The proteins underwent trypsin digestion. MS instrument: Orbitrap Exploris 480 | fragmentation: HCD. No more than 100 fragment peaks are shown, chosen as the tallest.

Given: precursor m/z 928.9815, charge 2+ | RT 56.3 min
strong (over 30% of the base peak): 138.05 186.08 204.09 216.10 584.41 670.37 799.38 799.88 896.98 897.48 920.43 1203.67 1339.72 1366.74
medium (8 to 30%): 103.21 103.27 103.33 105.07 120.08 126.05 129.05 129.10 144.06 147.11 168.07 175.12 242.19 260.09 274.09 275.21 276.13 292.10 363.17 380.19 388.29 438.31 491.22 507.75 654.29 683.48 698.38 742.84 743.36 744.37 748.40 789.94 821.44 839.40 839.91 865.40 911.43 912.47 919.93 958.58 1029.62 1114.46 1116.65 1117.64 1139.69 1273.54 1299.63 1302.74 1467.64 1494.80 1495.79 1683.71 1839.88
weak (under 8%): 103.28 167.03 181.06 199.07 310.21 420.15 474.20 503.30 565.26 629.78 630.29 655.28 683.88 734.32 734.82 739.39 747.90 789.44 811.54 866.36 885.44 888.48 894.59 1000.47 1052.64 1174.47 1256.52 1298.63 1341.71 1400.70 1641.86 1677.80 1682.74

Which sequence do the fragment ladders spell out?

Precursor m/z = 928.9815, charge = 2+, neutral mass = 1855.948 Da.

y series, C-terminal end first, starting from the mass of water plus a proton (19.018):
y1 147.11: +128.09 = K
y2 275.21: +128.10 = K
y3 388.29: +113.08 = L/I
y5 584.41: +196.12 = a gap that fits P + V (order open)
y6 683.48: +99.07 = V
y7 811.54: +128.06 = Q
y8 958.58: +147.04 = M(+15.99)
y10 1116.65: +158.07 = a gap that fits A + S, or G + T (order open)
y11 1203.67: +87.02 = S
y12 1366.74: +163.07 = Y
y13 1494.80: +128.06 = Q
y14 1641.86: +147.06 = F
Gap between the last y ion and the whole peptide (MH+): 215.10 = a gap that fits N + T, or Q + S (order open)

b ladder from the N-terminus, baseline proton = 1.007:
b2 216.10: +215.09 = a gap that fits N + T, or Q + S (order open)
b3 363.17: +147.07 = F
b4 491.22: +128.05 = Q
b5 654.29: +163.07 = Y
b? 1174.47: +520.18 = residues left unassigned
b? 1273.54: +99.07 = V

That gives (215.09 Da)FQYS(158.07 Da)M(+15.99)QV(196.12 Da)LKK; these steps do not settle the rest. Mass does not tell L from I, so L stands for either.

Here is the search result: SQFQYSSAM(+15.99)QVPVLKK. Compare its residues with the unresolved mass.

SQ accounts for the 215.09 gap (calc. 215.091).
SA accounts for the 158.07 gap (calc. 158.069).
PV accounts for the 196.12 gap (calc. 196.121).
Whole peptide: calculated 1855.950 Da, measured 1855.948.

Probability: 99%
Peak assignments: y1 (147.11) | y2 (275.21) | y3 (388.29) | y5 (584.41) | y6 (683.48) | y7 (811.54) | y8 (958.58) | y10 (1116.65) | y11 (1203.67) | y12 (1366.74) | y12^2 (683.88) | y13 (1494.80) | y13^2 (747.90) | y14 (1641.86) | y14^2 (821.44) | b2 (216.10) | b3 (363.17) | b4 (491.22) | b5 (654.29) | b10 (1174.47) | b11 (1273.54) | y1-H2O (129.10) | y10-CH4SO (1052.64) | y12-CH4SO (1302.74) | y13-NH3^2 (739.39) | y14-CH4SO^2 (789.44) | b2-NH3 (199.07) | b4-NH3 (474.20) | b11-NH3 (1256.52) | precursor-CH4SO^2 (896.98) | internal-PVL (310.21) | internal-PVLK (438.31) | imm. F (120.08) | y13^2+i (748.40) | y14-CH4SO^2+i (789.94) | precursor-CH4SO^2+i (897.48) | y13+i (1495.79)